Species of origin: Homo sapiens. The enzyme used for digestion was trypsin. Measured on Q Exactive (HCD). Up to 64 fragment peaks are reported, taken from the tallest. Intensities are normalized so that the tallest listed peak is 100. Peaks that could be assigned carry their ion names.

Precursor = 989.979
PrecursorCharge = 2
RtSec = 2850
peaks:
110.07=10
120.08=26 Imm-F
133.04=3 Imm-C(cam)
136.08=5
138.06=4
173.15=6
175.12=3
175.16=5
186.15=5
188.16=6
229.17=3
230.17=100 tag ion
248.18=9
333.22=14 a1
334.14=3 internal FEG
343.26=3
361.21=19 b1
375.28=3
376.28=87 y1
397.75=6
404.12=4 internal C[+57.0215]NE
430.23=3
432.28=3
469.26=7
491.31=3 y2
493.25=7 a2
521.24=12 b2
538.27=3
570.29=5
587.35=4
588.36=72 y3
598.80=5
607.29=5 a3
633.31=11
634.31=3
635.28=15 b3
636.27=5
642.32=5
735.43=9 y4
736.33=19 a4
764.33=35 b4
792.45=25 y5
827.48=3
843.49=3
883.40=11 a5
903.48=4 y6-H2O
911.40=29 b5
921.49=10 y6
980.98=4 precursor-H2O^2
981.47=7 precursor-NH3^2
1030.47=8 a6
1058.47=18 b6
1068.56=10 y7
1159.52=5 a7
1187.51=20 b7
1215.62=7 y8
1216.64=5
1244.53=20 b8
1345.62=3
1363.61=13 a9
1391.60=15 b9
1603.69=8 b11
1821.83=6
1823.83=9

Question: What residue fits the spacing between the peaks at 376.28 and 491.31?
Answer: Observed difference: 115.03. Matching residue: aspartate (D). Residue mass: 115.03.

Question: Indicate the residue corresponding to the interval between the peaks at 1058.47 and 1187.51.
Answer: The residue mass of glutamate (E) is 129.04, which matches the gap of 129.04.

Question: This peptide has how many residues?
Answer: Peptide length = 12 residues.

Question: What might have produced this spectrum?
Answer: [+229.1629]-MC[+57.0215]NEFFEGFPDK[+229.1629]
Reliability: 99%
Competing matches: none close

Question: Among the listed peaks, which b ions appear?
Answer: b1, b2, b3, b4, b5, b6, b7, b8, b9 and b11.

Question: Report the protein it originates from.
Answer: Protein S100-A4 (S100A4, P26447), residues 85 to 96.

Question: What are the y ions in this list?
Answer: y1, y2, y3, y4, y5, y6, y7 and y8.

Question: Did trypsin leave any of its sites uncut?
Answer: Zero missed sites.